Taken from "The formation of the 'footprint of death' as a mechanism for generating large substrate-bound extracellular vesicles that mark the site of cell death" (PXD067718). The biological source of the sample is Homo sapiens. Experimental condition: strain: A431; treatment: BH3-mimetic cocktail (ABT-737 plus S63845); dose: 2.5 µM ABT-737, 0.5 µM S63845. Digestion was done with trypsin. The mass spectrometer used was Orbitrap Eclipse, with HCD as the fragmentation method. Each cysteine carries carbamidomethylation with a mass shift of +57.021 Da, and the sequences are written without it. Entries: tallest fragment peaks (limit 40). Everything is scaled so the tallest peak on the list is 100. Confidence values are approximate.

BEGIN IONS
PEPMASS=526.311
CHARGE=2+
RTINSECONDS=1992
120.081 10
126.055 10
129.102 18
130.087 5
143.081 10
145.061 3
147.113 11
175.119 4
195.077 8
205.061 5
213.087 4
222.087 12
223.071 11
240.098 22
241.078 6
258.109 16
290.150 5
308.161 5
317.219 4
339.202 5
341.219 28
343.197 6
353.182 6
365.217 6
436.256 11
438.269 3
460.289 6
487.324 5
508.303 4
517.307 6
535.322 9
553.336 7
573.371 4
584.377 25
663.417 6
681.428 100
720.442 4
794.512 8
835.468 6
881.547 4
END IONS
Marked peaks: 129.10 [y1-H2O] | 130.09 [y1-NH3] | 143.08 [a1] | 147.11 [y1] | 240.10 [b2-H2O] | 258.11 [b2] | 317.22 [y3] | 339.20 [internal-PGLA] | 341.22 [y7(2+)] | 343.20 [a3] | 353.18 [b3-H2O] | 365.22 [internal-LPPG] | 436.26 [internal-PPGLA] | 438.27 [internal-PGLAV] | 487.32 [y5] | 517.31 [parent-H2O(2+)] | 535.32 [internal-PPGLAV] | 584.38 [y6] | 681.43 [y7] | 794.51 [y8] | 881.55 [y9]
Proposed peptides:
- (ac)-QSLPPGLAVK (90%)
Modifications: acetylation on the N-terminus; Molecular formula: C48H82N12O14; Calculated mass: 1050.6073 Da; Share of listed intensity explained: 72%; Protein's organism: Homo sapiens